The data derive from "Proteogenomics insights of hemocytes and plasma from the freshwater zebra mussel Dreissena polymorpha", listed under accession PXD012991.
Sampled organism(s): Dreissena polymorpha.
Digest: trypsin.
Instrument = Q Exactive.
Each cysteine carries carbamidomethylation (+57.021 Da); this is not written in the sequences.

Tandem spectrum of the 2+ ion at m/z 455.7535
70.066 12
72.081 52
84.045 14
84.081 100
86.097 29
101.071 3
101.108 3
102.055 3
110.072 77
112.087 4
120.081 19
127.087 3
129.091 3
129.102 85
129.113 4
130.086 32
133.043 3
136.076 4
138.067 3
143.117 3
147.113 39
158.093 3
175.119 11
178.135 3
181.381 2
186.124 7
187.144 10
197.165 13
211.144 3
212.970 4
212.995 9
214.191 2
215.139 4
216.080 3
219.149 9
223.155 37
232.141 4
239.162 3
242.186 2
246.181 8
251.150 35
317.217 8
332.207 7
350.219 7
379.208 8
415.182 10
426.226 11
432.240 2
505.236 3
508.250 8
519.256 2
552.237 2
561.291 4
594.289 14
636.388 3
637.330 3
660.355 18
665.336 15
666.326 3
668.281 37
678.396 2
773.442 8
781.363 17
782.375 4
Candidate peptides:
  HLVEDAVK	high
PTMs: none | Error: +0.5 ppm | Bonds covered: 7 of 7 | Protein: Transaldolase (DPMN_053772, A0A9D4HP54) | Protein's organism: Dreissena polymorpha | Stretches of unproven order: none
Peaks accounted for: 147.113: y1, 246.181: y2, 317.217: y3, 432.240: y4, 561.291: y5, 660.355: y6, 773.442: y7, 251.150: b2, 350.219: b3, 594.289: b5, 129.102: y1-H2O, 130.086: y1-NH3, 332.207: b3-H2O, 223.155: a2, 415.182: int(VEDA), 72.081: V immonium, 84.045: E-H2O immonium, 84.081: K-NH3 immonium, 86.097: L/I immonium, 101.108: K immonium, 102.055: E immonium, 110.072: H immonium